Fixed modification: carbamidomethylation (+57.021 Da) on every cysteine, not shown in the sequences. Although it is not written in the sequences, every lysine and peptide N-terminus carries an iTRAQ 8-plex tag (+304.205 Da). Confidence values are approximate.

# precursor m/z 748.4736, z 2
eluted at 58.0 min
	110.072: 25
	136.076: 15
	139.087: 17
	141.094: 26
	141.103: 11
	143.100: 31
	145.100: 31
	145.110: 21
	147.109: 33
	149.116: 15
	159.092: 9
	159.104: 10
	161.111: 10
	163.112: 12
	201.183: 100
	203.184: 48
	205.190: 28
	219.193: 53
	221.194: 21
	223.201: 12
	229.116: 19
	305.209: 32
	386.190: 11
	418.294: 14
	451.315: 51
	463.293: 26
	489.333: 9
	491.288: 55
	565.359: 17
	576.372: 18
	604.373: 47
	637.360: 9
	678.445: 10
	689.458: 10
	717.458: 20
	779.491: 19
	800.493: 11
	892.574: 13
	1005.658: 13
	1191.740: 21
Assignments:
  159.092 imm(W)
  305.209 intact tag
  451.315 y1
  463.293 a1
  491.288 b1
  565.359 y2
  604.373 b2
  678.445 y3
  689.458 a3
  717.458 b3
  779.491 y4
  800.493 b4-H2O
  892.574 y5
  1005.658 y6
Top candidate: WLITLNK
Confidence: 99%
Not ruled out: nothing close
Modified residues: only the fixed ones | Bond coverage: 6 of 6 | Protein: Eukaryotic translation initiation factor 4E (EIF4E, P06730) | Location: 113-119 | Taxon: Homo sapiens | Observed mass: 1494.933 Da

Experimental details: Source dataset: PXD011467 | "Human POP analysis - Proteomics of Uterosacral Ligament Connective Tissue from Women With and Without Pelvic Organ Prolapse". The biological material was derived from Homo sapiens. Experimental condition: material: uterosacral ligament connective tissue. The digesting enzyme was trypsin. The data come from Q Exactive.